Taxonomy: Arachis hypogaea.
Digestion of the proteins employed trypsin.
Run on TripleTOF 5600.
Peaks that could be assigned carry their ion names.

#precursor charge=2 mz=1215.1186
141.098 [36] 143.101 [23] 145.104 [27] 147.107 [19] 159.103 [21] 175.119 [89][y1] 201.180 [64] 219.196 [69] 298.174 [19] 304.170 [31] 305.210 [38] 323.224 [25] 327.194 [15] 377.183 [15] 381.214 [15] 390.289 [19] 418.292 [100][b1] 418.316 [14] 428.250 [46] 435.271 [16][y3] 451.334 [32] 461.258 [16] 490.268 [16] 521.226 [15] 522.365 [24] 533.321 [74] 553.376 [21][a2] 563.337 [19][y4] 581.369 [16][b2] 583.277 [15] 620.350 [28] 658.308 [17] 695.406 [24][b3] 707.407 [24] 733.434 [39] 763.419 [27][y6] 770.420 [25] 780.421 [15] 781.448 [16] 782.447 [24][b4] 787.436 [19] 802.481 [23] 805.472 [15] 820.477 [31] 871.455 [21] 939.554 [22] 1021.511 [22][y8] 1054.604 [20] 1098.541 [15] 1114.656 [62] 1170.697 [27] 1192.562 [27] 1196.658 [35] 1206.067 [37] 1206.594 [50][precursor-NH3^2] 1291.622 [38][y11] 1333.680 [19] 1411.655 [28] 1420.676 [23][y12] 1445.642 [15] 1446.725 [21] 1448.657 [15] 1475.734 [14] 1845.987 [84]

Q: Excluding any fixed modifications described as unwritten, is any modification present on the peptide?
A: Yes; an iTRAQ 8-plex tag on the N-terminus.

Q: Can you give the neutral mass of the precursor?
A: 2428.223 Da [(m/z − 1.00728) × 2].

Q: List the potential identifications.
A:
- (itraq8)-LYNSLNEGNVEEAEQFLR | 99%